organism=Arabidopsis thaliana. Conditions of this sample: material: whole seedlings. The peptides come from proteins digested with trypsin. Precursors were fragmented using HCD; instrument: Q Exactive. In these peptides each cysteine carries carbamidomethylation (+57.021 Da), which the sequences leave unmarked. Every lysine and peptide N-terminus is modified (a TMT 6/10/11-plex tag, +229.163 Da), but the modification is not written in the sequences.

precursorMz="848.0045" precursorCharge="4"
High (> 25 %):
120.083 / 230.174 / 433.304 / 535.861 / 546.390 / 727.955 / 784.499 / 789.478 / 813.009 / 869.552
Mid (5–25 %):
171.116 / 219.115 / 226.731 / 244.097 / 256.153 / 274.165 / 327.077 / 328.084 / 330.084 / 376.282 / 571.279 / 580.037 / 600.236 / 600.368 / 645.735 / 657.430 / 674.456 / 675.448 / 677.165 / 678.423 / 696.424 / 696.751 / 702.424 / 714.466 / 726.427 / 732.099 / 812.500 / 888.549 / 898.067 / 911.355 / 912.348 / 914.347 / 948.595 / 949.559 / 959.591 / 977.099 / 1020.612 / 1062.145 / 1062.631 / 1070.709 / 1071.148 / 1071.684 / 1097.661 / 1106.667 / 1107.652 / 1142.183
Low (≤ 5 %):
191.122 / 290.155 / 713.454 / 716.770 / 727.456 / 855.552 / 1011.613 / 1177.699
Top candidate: AVEAIKPGMVLGLGTGSTAAFAVDQIGK
Chance of being right: 99%
Modifications: only the fixed ones; Chemical formula: C144[13C]12H261N34[15N]3O43S; Calculated monoisotopic mass: 3387.9408 Da; Precursor error: +14.2 ppm; Backbone bonds with an ion: 22 of 27; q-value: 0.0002; Residues whose order the peaks leave open: A1-A4, P7-M9
Fragment matches: 376.282 [y1] | 433.304 [y2] | 546.390 [y3] | 674.456 [y4] | 789.478 [y5] | 888.549 [y6] | 959.591 [y7] | 1106.667 [y8] | 1177.699 [y9] | 600.368 [b4] | 713.454 [b5] | 1070.709 [b6] | 535.861 [b6²⁺] | 678.423 [b9²⁺] | 727.955 [b10²⁺] | 784.499 [b11²⁺] | 813.009 [b12²⁺] | 869.552 [b13²⁺] | 898.067 [b14²⁺] | 948.595 [b15²⁺] | 977.099 [b16²⁺] | 1020.612 [b17²⁺] | 1071.148 [b18²⁺] | 1142.183 [b20²⁺] | 657.430 [y4-NH3] | 1011.613 [b17-H2O²⁺] | 1062.145 [b18-H2O²⁺] | 1062.631 [b18-NH3²⁺] | 1097.661 [b19-H2O²⁺] | 171.116 [internal LG] | 191.122 [internal AF-CO] | 219.115 [internal AF] | 244.097 [internal DQ] | 290.155 [internal AAF] | 120.083 [immonium F] | 230.174 [whole tag] | 675.448 [y4 13C] | 1107.652 [y8 13C]